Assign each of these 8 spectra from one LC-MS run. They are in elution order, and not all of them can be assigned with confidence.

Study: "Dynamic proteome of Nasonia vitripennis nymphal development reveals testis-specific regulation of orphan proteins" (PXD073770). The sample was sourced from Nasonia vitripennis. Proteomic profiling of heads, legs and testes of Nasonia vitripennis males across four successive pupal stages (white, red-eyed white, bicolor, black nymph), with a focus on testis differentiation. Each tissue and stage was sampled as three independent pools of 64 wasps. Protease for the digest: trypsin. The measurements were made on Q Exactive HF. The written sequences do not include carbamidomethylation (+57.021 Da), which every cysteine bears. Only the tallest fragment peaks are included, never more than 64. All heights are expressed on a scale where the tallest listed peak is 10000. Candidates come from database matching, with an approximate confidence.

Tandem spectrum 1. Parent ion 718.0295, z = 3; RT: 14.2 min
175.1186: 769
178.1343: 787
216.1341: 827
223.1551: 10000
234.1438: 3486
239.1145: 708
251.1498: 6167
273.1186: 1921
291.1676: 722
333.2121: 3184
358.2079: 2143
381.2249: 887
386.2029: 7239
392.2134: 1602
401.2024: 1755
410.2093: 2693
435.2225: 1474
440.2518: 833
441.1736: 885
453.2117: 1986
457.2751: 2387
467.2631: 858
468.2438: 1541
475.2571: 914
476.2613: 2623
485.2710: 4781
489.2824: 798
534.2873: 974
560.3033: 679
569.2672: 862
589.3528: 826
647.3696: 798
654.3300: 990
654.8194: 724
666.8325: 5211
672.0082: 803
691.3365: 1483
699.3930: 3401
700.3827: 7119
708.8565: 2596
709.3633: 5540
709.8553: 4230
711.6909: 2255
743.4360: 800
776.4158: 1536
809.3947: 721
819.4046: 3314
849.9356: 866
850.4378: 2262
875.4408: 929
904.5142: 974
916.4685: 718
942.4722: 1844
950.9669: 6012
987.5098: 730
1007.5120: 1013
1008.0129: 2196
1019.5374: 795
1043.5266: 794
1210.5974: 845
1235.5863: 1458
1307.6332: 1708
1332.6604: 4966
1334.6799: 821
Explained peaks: 234.14 is y2; 435.22 is y4; 534.29 is y5; 647.37 is y6; 776.42 is y7; 904.51 is y8; 1019.54 is y9; 1332.66 is y12; 666.83 is y12²⁺; 849.94 is y15²⁺; 950.97 is y17²⁺; 1007.51 is y18²⁺; 672.01 is y18³⁺; 251.15 is b2; 453.21 is b4; 819.40 is b7; 410.21 is b7²⁺; 916.47 is b8; 809.39 is b14²⁺; 216.13 is y2-H2O; 401.20 is b7-H2O²⁺; 223.16 is a2; 711.69 is prec-H2O³⁺; 239.11 is int(HT); 441.17 is int(SDHT); 850.44 is y15²⁺ M+1; 1008.01 is y18²⁺ M+1
What it could be: {"HISDHTKPSEDKEIVNSSK selected as M+1": 0.99}
Molecular formula: C90H147N27O34; Theoretical neutral mass: 2150.0604 Da; Share of listed intensity explained: 47%; Source protein: Large ribosomal subunit protein mL53 (A0A7M6UMX2)

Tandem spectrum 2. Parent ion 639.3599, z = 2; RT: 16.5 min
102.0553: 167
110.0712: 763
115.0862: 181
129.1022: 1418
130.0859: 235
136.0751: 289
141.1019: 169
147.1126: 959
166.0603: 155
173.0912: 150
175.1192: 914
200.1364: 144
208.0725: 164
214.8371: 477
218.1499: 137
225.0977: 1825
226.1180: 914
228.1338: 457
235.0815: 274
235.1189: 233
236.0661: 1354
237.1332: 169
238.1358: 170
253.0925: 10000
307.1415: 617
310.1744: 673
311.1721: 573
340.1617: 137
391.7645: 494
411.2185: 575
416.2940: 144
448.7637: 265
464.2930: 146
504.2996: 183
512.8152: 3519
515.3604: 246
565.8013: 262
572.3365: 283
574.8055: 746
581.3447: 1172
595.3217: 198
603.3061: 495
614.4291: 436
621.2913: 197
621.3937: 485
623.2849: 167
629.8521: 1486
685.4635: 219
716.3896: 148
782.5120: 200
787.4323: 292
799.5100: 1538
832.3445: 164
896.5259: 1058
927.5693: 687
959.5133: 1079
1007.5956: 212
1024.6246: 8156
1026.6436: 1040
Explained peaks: 147.11 is y1; 416.29 is y3; 515.36 is y4; 614.43 is y5; 685.46 is y6; 799.51 is y7; 927.57 is y8; 464.29 is y8²⁺; 1024.62 is y9; 512.82 is y9²⁺; 581.34 is y10²⁺; 253.09 is b2; 565.80 is b10²⁺; 129.10 is y1-H2O; 130.09 is y1-NH3; 1007.60 is y9-NH3; 504.30 is y9-NH3²⁺; 235.08 is b2-H2O; 225.10 is a2; 629.85 is prec-H2O²⁺; 226.12 is int(PQ); 235.12 is int(HP); 340.16 is int(PQN); 110.07 is imm H
What it could be: {"DHPQNAVVLRK selected as M+1": 0.99}
Molecular formula: C55H93N19O16; Theoretical neutral mass: 1275.7048 Da; Share of listed intensity explained: 70%

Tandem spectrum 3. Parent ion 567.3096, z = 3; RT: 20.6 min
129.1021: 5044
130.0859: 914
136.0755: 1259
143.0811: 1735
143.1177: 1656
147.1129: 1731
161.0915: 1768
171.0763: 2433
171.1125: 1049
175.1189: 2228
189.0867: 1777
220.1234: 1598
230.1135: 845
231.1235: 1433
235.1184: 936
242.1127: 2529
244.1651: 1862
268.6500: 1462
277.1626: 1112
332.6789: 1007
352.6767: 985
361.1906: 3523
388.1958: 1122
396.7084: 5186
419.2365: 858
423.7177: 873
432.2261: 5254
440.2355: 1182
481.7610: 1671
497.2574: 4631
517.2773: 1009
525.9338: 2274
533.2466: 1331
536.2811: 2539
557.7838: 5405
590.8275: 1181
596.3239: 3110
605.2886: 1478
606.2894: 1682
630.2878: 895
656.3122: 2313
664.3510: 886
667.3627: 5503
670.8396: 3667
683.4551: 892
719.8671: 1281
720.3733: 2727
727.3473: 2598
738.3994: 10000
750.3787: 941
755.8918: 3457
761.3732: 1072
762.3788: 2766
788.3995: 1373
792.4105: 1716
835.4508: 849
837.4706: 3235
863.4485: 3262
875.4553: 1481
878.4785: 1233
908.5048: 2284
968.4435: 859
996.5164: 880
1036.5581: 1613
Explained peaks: 175.12 is y1; 440.24 is y4; 497.26 is y5; 596.32 is y6; 667.36 is y7; 738.40 is y8; 837.47 is y9; 419.24 is y9²⁺; 908.50 is y10; 1036.56 is y12; 220.12 is b5²⁺; 268.65 is b6²⁺; 664.35 is b7; 332.68 is b7²⁺; 361.19 is b8²⁺; 792.41 is b9; 396.71 is b9²⁺; 863.45 is b10; 432.23 is b10²⁺; 481.76 is b11²⁺; 517.28 is b12²⁺; 352.68 is b8-NH3²⁺; 388.20 is b9-NH3²⁺; 423.72 is b10-NH3²⁺; 835.45 is a10; 143.08 is int(AA); 143.12 is int(AV-CO); 171.11 is int(AV)
What it could be: {"GR(+14.02)GGPPQGAAVAAVGHGAR": 0.80}

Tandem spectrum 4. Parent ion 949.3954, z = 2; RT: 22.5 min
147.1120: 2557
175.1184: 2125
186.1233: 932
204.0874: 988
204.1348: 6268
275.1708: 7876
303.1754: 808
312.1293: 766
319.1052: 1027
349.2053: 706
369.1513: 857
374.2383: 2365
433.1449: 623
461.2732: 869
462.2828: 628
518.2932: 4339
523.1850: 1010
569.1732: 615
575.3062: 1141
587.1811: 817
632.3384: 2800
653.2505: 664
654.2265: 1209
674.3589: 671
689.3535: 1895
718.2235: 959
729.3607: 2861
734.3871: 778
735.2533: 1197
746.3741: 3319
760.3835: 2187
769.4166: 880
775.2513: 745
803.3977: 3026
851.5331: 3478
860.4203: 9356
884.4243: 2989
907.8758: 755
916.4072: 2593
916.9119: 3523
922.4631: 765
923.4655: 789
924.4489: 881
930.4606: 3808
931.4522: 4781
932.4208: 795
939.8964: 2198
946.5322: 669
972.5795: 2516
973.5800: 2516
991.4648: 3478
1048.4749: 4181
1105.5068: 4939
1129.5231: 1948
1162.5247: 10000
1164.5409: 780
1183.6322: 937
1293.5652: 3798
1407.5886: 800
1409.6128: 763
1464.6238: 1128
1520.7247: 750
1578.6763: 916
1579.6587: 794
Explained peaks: 147.11 is y1; 204.13 is y2; 275.17 is y3; 374.24 is y4; 461.27 is y5; 518.29 is y6; 575.31 is y7; 632.34 is y8; 689.35 is y9; 746.37 is y10; 803.40 is y11; 860.42 is y12; 991.46 is y13; 1048.47 is y14; 1105.51 is y15; 1162.52 is y16; 1293.57 is y17; 1407.59 is y18; 1464.62 is y19; 1578.68 is y21; 319.11 is b4; 433.14 is b6; 735.25 is b9; 186.12 is y2-H2O; 729.36 is y10-NH3; 312.13 is b5-CH4SO; 369.15 is b6-CH4SO; 587.18 is b8-NH3; 718.22 is b9-NH3; 775.25 is b10-NH3; 939.90 is prec-H2O²⁺
What it could be: {"GGGM(+15.99)GGGNMGGGMGGGGGGGSVAGK selected as M+1": 0.99}
Molecular formula: C70H117N27O29S3; Theoretical neutral mass: 1895.7673 Da; Share of listed intensity explained: 64%

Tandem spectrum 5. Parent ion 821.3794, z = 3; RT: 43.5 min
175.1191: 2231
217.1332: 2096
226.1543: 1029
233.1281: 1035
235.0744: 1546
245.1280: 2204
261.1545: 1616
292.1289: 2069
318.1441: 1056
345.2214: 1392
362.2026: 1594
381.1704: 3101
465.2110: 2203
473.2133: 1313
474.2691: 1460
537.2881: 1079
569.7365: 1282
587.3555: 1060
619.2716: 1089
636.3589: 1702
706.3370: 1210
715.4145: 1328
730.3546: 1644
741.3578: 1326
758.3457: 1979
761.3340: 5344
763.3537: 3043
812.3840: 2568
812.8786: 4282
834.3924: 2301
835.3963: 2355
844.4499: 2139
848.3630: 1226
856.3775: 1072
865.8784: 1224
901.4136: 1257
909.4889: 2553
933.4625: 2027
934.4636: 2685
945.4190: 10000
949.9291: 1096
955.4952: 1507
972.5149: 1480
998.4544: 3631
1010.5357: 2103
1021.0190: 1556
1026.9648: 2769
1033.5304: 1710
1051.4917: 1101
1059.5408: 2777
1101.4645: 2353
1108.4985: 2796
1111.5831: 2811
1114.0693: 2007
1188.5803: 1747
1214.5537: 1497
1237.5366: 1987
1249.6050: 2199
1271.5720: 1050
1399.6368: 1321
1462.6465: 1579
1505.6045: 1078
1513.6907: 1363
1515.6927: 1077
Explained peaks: 175.12 is y1; 761.33 is y7; 381.17 is y7²⁺; 848.36 is y8; 945.42 is y9; 473.21 is y9²⁺; 1505.60 is y14; 865.88 is y16²⁺; 901.41 is y17²⁺; 949.93 is y18²⁺; 998.45 is y19²⁺; 1026.96 is y20²⁺; 1108.50 is y21²⁺; 245.13 is b2; 465.21 is b4; 730.35 is b7; 955.50 is b9; 1515.69 is b14; 758.35 is b14²⁺; 217.13 is a2; 318.14 is int(PYG)
What it could be: {"FPYGPPAPKPSTCDPSPCGANSR selected as M+2": 0.99}
Molecular formula: C106H158N30O34S2; Theoretical neutral mass: 2459.0998 Da; Share of listed intensity explained: 40%; Source protein: Dumpy (A0A7M7QVF9)

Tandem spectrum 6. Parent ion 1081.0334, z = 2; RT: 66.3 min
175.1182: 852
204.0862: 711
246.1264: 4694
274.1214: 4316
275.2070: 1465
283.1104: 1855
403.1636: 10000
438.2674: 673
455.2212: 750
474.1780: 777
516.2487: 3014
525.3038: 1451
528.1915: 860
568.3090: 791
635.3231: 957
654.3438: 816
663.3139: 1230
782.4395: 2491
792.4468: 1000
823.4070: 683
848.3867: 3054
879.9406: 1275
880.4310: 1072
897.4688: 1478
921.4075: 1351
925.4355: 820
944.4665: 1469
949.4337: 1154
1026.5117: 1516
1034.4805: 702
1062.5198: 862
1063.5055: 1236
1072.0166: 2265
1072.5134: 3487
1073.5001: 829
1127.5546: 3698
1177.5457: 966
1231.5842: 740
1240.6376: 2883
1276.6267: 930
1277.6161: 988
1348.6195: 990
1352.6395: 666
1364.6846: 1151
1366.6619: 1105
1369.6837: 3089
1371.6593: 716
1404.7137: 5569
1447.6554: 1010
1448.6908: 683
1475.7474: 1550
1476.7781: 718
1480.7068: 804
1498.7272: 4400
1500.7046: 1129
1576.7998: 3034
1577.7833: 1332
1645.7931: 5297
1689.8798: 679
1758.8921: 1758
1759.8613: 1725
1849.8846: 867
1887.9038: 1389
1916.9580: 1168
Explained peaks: 275.21 is y2; 438.27 is y3; 1366.66 is y11; 274.12 is b2; 403.16 is b3; 516.25 is b4; 663.31 is b5; 921.41 is b7; 1034.48 is b8; 246.13 is a2; 635.32 is a5
What it could be: {"CLELFEELAEDKENYKK selected as M+3": 0.99}
Molecular formula: C95H148N22O33S; Theoretical neutral mass: 2157.0300 Da; Share of listed intensity explained: 26%; Source protein: Heat shock protein 83 (A0A7M7J988)

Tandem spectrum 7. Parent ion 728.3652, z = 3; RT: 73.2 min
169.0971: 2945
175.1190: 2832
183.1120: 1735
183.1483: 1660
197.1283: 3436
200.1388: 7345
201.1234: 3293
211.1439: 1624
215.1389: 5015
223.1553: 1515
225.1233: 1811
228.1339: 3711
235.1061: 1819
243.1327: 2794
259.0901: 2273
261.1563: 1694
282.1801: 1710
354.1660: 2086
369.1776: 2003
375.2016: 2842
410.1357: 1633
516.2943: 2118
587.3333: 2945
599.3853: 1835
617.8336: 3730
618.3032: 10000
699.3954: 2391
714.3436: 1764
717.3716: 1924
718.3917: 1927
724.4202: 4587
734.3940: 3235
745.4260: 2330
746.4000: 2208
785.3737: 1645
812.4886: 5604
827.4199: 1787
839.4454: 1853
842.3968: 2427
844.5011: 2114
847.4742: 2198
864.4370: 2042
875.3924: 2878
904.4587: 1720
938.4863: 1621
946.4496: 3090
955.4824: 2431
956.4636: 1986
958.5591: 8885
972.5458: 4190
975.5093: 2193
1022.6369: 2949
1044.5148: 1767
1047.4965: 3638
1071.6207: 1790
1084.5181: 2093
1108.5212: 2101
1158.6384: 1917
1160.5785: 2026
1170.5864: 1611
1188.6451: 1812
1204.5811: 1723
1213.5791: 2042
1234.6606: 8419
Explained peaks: 175.12 is y1; 618.30 is y5; 717.37 is y6; 864.44 is y7; 1108.52 is y9; 228.13 is b2; 375.20 is b3; 844.50 is b7; 200.14 is a2
What it could be: {"NLFVEIKDNPM(+15.99)FVPVCSR selected as M+2": 0.65, "NLFVEIKDN(+0.98)PM(+15.99)FVPVCSR selected as M+1": 0.25}
A deamidated peptide is hard to tell from a heavier isotope of the unmodified one.

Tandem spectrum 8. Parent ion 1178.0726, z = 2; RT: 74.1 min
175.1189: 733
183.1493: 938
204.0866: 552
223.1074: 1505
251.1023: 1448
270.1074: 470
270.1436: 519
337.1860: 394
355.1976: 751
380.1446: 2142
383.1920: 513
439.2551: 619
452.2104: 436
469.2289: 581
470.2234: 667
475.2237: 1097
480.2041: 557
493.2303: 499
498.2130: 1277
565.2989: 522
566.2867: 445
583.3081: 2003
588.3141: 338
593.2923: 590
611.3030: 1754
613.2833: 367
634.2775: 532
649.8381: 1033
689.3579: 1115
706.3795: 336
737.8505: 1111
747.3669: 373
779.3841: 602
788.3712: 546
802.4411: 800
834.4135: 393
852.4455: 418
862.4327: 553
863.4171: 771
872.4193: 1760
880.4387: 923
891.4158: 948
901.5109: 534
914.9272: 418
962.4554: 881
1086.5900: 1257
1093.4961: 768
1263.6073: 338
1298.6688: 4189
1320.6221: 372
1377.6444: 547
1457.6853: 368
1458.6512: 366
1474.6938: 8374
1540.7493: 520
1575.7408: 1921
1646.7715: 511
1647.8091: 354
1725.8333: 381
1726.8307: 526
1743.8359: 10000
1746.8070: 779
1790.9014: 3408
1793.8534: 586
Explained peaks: 175.12 is y1; 634.28 is y5; 747.37 is y6; 891.42 is y8; 962.46 is y9; 1093.50 is y10; 1263.61 is y12; 1320.62 is y13; 1377.64 is y14; 1474.69 is y15; 737.85 is y15²⁺; 1575.74 is y16; 788.37 is y16²⁺; 1646.77 is y17; 1743.84 is y18; 872.42 is y18²⁺; 498.21 is b5; 611.30 is b6; 779.38 is b8; 880.44 is b9; 1457.69 is y15-NH3; 1725.83 is y18-H2O; 863.42 is y18-H2O²⁺; 480.20 is b5-H2O; 593.29 is b6-H2O; 862.43 is b9-H2O; 470.22 is a5; 583.31 is a6; 852.45 is a9; 270.11 is int(DGP); 270.14 is int(PAT); 383.19 is int(DGPI); 1726.83 is y18-H2O M+1
What it could be: {"LDDGPIPATPGGGLMAGSLSNEER selected as M+1": 0.99}
Molecular formula: C98H160N28O37S; Theoretical neutral mass: 2353.1220 Da; Share of listed intensity explained: 60%